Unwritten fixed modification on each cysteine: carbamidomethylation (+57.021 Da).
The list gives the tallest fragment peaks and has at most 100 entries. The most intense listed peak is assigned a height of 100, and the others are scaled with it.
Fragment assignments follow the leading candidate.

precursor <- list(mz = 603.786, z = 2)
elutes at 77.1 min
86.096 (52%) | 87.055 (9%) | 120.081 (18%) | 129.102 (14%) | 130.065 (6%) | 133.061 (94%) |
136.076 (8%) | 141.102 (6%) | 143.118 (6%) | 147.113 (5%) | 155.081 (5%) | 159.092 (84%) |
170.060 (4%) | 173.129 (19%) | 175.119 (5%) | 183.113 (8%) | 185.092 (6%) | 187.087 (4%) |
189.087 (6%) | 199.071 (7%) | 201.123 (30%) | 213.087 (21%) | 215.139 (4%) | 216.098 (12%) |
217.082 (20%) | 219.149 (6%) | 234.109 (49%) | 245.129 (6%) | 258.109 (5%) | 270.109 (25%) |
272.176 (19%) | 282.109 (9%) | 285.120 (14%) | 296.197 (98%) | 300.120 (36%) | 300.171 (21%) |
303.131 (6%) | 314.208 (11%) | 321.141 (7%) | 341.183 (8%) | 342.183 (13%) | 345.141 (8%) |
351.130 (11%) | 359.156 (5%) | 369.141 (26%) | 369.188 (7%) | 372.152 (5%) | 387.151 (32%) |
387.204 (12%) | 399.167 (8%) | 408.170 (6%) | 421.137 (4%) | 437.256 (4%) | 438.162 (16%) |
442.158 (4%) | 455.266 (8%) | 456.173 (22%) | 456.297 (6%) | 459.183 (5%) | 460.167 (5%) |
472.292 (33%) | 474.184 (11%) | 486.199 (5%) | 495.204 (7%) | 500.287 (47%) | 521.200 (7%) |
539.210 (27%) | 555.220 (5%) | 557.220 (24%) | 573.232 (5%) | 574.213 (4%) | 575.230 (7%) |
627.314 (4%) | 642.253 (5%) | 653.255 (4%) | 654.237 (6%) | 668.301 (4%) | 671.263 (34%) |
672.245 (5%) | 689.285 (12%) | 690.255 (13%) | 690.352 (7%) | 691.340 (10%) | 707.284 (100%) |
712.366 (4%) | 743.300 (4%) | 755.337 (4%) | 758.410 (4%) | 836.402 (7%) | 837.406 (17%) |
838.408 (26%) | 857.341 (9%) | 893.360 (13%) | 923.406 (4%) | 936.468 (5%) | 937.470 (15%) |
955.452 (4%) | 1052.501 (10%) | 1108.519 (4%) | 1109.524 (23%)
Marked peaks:
m/z 133.061: y1 +N
m/z 234.109: y2 +T
m/z 321.141: y3 +S
m/z 408.170: y4 +S
m/z 495.204: y5 +S
m/z 707.284: y7 +PD
m/z 893.360: y8 +W
m/z 201.123: b2 +IS
m/z 314.208: b3 +I
m/z 500.287: b4 +W
m/z 712.366: b6 +PD
m/z 216.098: y2-H2O
m/z 217.082: y2-NH3
m/z 303.131: y3-H2O
m/z 690.255: y7-NH3
m/z 183.113: b2-H2O
m/z 296.197: b3-H2O
m/z 955.452: b9-H2O
m/z 173.129: a2
m/z 472.292: a4
m/z 185.092: int PD-CO
m/z 189.087: int ST
m/z 213.087: int PD
m/z 272.176: int IW-CO
m/z 282.109: int PDS-H2O
m/z 300.120: int PDS
m/z 300.171: int IW
m/z 387.151: int PDSS
m/z 387.204: int SIW
m/z 399.167: int WPD
m/z 474.184: int PDSSS
m/z 486.199: int WPDS
m/z 575.230: int PDSSST
m/z 86.096: immonium L/I
m/z 87.055: immonium N
m/z 159.092: immonium W
Ranking:
* ISIWPDSSSTN	99%
Elemental formula: C52H79N13O20; Theoretical neutral mass: 1205.5564 Da; Intensity explained: 60%; Observed mass: 1205.557 Da; Order not shown by the fragments: I1-S2, P5-D6

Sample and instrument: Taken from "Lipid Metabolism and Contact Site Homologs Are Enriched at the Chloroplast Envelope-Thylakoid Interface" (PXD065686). Sample species: Lathyrus oleraceus. Sample details: material: chloroplast membrane fraction; extract: sucrose gradient membrane fraction, in-gel tryptic digest. Digested with trypsin. The instrument in this experiment was Orbitrap Eclipse.